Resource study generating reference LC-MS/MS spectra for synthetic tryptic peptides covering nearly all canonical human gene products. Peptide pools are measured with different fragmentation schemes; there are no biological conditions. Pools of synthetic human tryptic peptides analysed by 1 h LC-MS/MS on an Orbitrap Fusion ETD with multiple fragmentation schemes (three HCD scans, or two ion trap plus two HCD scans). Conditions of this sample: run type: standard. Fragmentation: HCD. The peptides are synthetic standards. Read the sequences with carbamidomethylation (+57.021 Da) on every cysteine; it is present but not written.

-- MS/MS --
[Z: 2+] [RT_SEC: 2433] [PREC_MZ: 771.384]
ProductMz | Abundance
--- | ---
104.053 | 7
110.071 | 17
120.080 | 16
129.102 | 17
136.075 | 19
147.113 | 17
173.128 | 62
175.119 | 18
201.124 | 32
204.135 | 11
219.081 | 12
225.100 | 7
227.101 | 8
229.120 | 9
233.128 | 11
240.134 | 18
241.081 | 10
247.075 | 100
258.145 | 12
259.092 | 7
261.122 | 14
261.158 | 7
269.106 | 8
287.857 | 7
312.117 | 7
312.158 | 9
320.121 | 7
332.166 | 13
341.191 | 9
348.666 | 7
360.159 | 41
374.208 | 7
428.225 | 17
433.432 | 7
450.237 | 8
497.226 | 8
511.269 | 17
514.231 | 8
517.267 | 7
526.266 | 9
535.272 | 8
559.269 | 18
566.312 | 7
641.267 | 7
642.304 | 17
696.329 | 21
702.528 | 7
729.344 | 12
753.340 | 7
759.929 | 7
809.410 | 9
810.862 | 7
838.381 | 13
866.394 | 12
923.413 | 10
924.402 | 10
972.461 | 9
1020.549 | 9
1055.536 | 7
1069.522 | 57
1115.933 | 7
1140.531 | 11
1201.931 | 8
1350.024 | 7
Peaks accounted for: 147.113 (y1) | 204.135 (y2) | 341.191 (y3) | 428.225 (y4) | 559.269 (y5) | 696.329 (y6) | 348.666 (y6 2+) | 809.410 (y7) | 972.461 (y8) | 1069.522 (y9) | 535.272 (y9 2+) | 247.075 (b2) | 360.159 (b3) | 129.102 (y1-H2O) | 526.266 (y9-H2O 2+) | 219.081 (a2) | 332.166 (a3) | 201.124 (int(DI-CO)) | 225.100 (int(SH)) | 229.120 (int(DI)) | 233.128 (int(PY-CO)) | 261.122 (int(PY)) | 269.106 (int(HM)) | 374.208 (int(LPY)) | 511.269 (int(PYLH)) | 642.304 (int(PYLHM)) | 729.344 (int(PYLHMS)) | 104.053 (immonium M) | 110.071 (immonium H) | 136.075 (immonium Y)
Peptide call: MDILPYLHMSHGK 99%
Chemical formula: C69H108N18O18S2 | Intensity explained: 60% | Cleavages seen: 11 of 12 | Neutral mass: 1540.753 Da